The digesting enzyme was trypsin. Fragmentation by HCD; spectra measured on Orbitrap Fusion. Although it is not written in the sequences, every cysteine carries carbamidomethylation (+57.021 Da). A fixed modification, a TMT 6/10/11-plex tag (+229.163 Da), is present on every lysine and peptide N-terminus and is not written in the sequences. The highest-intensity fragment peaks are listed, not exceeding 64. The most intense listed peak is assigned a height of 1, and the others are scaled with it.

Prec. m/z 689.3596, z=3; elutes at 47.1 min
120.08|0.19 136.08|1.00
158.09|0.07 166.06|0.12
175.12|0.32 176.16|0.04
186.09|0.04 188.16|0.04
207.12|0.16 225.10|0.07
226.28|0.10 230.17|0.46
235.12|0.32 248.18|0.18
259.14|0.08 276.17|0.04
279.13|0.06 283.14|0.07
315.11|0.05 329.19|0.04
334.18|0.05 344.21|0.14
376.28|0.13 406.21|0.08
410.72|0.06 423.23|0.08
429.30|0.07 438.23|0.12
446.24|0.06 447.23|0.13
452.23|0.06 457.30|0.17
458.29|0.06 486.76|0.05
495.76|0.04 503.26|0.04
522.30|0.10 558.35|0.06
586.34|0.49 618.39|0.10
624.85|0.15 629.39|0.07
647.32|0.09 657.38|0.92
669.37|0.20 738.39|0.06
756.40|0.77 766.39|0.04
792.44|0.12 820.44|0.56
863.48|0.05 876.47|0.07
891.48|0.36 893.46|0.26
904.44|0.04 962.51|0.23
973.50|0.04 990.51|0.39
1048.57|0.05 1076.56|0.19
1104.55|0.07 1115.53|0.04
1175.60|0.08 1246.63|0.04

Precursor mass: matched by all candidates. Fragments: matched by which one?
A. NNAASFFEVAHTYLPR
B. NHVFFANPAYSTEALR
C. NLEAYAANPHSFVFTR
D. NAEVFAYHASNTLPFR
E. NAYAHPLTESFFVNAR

C, peptide NLEAYAANPHSFVFTR.

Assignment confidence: 0.99
Fragment assignments: 120.08 [imm. F], 136.08 [imm. Y], 158.09 [y1-NH3], 175.12 [y1], 186.09 [internal AN], 207.12 [internal PH-CO], 225.10 [internal HS], 230.17 [whole tag], 235.12 [internal PH], 259.14 [y2-NH3], 276.17 [y2], 283.14 [internal ANP], 334.18 [internal SFV], 344.21 [b1], 406.21 [y3-NH3], 423.23 [y3], 429.30 [a2], 438.23 [y7-H2O(2+)], 447.23 [y7(2+)], 457.30 [b2], 486.76 [y8-H2O(2+)], 495.76 [y8(2+)], 522.30 [y4], 558.35 [a3], 586.34 [b3], 629.39 [a4], 647.32 [b10-NH3(2+)], 657.38 [b4], 669.37 [y5], 738.39 [y6-H2O], 756.40 [y6], 792.44 [a5], 820.44 [b5], 863.48 [a6], 891.48 [b6], 893.46 [y7], 962.51 [b7], 990.51 [y8], 1076.56 [b8], 1104.55 [y9], 1175.60 [y10], 1246.63 [y11]